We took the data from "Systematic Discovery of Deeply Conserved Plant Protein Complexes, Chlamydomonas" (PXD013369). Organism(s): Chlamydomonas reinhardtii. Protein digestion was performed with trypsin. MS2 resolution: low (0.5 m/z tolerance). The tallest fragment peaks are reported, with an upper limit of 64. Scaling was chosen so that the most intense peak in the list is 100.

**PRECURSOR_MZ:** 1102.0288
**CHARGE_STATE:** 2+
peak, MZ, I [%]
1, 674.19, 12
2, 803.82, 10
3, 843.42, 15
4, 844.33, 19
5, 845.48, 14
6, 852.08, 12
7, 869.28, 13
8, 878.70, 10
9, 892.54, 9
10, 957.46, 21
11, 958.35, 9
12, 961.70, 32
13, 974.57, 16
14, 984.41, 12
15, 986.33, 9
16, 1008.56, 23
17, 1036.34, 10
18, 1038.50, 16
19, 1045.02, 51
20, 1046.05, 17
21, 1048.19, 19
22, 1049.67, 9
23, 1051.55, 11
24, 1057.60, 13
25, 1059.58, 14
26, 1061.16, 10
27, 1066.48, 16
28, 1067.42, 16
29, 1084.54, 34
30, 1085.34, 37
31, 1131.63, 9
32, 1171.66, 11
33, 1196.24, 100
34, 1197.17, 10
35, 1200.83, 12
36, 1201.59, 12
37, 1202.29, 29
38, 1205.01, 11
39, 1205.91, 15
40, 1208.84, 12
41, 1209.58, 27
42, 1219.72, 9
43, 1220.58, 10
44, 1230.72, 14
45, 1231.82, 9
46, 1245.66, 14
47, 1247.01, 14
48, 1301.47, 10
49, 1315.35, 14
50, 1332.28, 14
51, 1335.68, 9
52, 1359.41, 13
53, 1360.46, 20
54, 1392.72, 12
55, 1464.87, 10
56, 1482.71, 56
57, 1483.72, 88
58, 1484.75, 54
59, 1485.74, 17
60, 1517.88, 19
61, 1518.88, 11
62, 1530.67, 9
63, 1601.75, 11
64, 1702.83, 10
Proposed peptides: {"DGTEVTHEDFVEGITQVQAK": "probable"}
PTMs: none
Chemical formula: C94H147N25O36
Calculated mass: 2202.0441 Da
Precursor mass error: -0.5 ppm
Intensity explained: 9%
Bonds covered: 6 of 19
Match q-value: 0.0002
Protein match: AAA+ ATPase domain-containing protein (CHLRE_10g439150v5, A8IIP7)
Position in protein: 400-419
Species: Chlamydomonas reinhardtii
Precursor neutral mass: 2202.043 Da
Ion assignments: 674.19: y6, 844.33: y8, 1219.72: y11, 869.28: b8, 984.41: b9, 1131.63: b10, 1230.72: b11, 1359.41: b12, 1231.82: b11 13C